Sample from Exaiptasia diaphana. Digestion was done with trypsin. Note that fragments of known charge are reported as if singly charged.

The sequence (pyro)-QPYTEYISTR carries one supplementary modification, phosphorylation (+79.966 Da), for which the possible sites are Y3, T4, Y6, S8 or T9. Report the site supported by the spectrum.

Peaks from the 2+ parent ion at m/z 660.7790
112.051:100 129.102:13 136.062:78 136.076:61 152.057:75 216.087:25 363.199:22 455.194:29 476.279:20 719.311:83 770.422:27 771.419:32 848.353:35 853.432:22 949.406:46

The site of modification is Y6; the peptide is (pyro)-QPYTEY(ph)ISTR. y5 at 719.311 and y6 at 848.353 will fit Y6 but will not fit T4. y3 at 363.199 and y4 at 476.279: consistent with Y6, not with S8. Evidence: y5 at 719.311, y6 at 848.353 and y7 at 949.406. Fits Y6. Does not fit Y3.

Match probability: 0.99
Fragment ions:
ion	m/z
immonium Y	136.076
y3	363.199
b4-H2O	455.194
y4	476.279
y5	719.311
y6	848.353
y7	949.406